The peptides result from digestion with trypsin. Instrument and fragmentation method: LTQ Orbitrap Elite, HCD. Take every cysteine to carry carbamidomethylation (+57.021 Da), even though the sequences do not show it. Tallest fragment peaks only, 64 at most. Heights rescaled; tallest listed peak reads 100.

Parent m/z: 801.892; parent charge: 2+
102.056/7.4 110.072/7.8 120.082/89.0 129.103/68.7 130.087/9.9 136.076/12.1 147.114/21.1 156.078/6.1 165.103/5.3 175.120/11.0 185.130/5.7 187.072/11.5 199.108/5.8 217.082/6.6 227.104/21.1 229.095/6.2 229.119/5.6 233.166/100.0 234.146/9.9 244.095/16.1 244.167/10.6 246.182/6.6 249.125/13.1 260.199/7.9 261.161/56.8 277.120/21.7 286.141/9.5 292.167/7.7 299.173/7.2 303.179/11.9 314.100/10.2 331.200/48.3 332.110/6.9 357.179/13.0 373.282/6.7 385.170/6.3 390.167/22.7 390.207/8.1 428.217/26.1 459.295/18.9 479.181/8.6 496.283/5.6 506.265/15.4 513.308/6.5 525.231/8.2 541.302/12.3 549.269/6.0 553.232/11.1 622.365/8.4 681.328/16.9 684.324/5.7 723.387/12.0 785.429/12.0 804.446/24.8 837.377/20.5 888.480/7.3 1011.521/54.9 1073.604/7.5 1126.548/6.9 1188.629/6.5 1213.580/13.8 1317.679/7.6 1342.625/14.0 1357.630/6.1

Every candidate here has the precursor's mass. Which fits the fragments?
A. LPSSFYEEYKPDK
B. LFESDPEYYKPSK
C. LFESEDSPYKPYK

Final answer: B, LFESDPEYYKPSK.

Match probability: 99%
Identified fragments: 102.06 imm E, 120.08 imm F, 129.10 y1-H2O, 130.09 y1-NH3, 136.08 imm Y, 147.11 y1, 199.11 internal PE-CO, 217.08 internal ES, 227.10 internal PE, 233.17 a2, 234.15 y2, 249.13 internal FE-CO, 261.16 b2, 277.12 internal FE, 292.17 internal YK, 314.10 internal ESD-H2O, 331.20 y3, 332.11 internal ESD, 390.17 internal PEY, 390.21 b3, 459.30 y4, 479.18 internal FESD, 506.27 y8^2+, 553.23 internal PEYY, 622.37 y5, 681.33 internal PEYYK, 785.43 y6, 1011.52 y8, 1126.55 y9, 1213.58 y10, 1342.63 y11
Looks chimeric with: GVKEDGKDIESVIGR (2+, m/z 801.43): 175.12 y1, 888.48 y8, 1073.60 y10, 1188.63 y11, 1317.68 y12